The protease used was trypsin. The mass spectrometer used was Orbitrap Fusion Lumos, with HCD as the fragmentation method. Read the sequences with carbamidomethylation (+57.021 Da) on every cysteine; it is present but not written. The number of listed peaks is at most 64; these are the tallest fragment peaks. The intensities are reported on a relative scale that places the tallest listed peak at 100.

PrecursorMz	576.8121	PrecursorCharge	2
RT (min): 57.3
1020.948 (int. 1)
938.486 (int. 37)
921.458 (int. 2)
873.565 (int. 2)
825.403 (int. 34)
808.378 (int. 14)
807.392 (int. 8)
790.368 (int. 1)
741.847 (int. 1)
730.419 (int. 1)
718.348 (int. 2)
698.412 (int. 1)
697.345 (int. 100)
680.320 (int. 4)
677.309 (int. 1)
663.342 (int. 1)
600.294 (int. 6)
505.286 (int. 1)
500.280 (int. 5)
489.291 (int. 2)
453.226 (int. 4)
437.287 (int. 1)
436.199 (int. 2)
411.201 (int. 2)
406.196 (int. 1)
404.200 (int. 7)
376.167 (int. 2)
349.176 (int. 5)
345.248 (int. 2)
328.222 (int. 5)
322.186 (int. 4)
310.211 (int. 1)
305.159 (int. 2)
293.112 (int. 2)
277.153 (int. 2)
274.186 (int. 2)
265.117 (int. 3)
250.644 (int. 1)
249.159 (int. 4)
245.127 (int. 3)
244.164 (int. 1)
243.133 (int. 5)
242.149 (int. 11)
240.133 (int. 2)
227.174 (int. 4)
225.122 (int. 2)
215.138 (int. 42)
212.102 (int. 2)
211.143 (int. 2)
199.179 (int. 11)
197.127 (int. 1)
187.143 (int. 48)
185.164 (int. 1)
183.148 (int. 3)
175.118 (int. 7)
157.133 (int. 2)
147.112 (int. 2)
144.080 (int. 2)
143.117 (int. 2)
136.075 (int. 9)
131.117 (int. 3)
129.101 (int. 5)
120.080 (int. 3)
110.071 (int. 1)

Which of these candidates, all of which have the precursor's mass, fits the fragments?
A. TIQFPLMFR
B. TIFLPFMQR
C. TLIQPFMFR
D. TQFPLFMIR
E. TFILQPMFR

Selected: C, TLIQPFMFR. Matched b and y ions per candidate: 5 for A, 3 for B, 10 for C, 1 for D and 3 for E.

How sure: high
Annotated peaks: 697.345 = y5+, 187.143 = a2+, 215.138 = b2+, 938.486 = y7+, 825.403 = y6+, 808.378 = y6-NH3+, 199.179 = LI-CO internal, 242.149 = IQ internal, 175.118 = y1+, 600.294 = y4+, 328.222 = b3+, 349.176 = y5++, 227.174 = LI internal, 680.320 = y5-NH3+, 322.186 = y2+, 453.226 = y3+, 120.080 = imm(F), 245.127 = PF internal, 376.167 = PFM internal, 305.159 = y2-NH3+, 921.458 = y7-NH3+, 436.199 = y3-NH3+, 310.211 = b3-H2O+, 197.127 = b2-H2O+